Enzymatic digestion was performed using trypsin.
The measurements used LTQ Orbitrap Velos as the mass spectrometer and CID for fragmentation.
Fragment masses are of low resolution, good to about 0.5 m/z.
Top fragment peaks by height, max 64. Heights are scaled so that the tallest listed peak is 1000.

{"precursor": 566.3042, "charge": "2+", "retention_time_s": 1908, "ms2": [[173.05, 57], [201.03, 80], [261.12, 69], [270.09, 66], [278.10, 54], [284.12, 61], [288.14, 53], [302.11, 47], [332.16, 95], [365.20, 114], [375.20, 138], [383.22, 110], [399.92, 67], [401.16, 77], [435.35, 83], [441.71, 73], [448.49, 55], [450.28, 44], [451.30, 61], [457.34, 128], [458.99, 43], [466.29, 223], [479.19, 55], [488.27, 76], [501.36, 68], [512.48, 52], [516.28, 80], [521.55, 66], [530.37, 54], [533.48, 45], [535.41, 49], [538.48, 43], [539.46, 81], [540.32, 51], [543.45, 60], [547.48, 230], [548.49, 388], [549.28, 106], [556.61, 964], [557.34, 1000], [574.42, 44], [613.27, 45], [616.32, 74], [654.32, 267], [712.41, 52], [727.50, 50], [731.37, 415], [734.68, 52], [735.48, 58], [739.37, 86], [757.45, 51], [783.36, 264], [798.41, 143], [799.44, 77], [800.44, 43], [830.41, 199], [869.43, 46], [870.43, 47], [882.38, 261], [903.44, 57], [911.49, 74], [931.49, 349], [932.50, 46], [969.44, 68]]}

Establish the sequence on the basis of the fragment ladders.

At charge 2+, a precursor m/z of 566.3042 gives a neutral mass of 1130.594 Da.

y-ion series, C-terminus onward, starting at 19.018 (water plus a proton):
y2 261.12: +242.10 = maybe E + L/I, or K/Q + N; order not shown
y3 375.20: +114.08 = N
y4 488.27: +113.07 = L/I
y6 731.37: +243.10 = maybe D + K/Q, or E + N, or G + W, or R + S; order not shown
y7 830.41: +99.04 = V
y8 931.49: +101.08 = T
Gap between the last y ion and the whole peptide (MH+): 200.11 = maybe A + E, or C + P, or L/I + S, or T + V; order not shown

b series, N-terminal residue first, counted from a proton (1.007):
b2 201.03: +200.02 = maybe A + E, or C + P, or L/I + S, or T + V; order not shown
b3 302.11: +101.08 = T
b4 401.16: +99.05 = V
b5 516.28: +115.12 = D
b7 757.45: +241.17 = maybe K/Q + L/I; order not shown
(MH+ - H2O) less the final b ion: 356.14 = a gap that this step does not resolve

The complement of y 488.27 lies 128.06 from b 516.28: K/Q

Putting the steps together: (200.02 Da)TVD(K/Q)LN(242.10 Da). This is not a full sequence. L stands for leucine or isoleucine, which have the same mass.

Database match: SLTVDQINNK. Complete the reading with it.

SL weighs 200.116, for the gap of 200.02.
NK weighs 242.138, for the gap of 242.10.
Its calculated mass is 1130.593 Da, and the precursor gives 1130.594.

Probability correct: 99%
What each peak is: 261.12 [y_2 +NK], 375.20 [y_3 +N], 488.27 [y_4 +I], 731.37 [y_6 +DQ], 830.41 [y_7 +V], 931.49 [y_8 +T], 466.29 [y_8++], 201.03 [b_2 +SL], 302.11 [b_3 +T], 401.16 [b_4 +V], 516.28 [b_5 +D], 757.45 [b_7 +QI], 457.34 [y_8-H2O++], 284.12 [b_3-H2O], 383.22 [b_4-H2O], 739.37 [b_7-H2O], 173.05 [a_2], 557.34 [precursor-H2O++], 932.50 [y_8 iso1]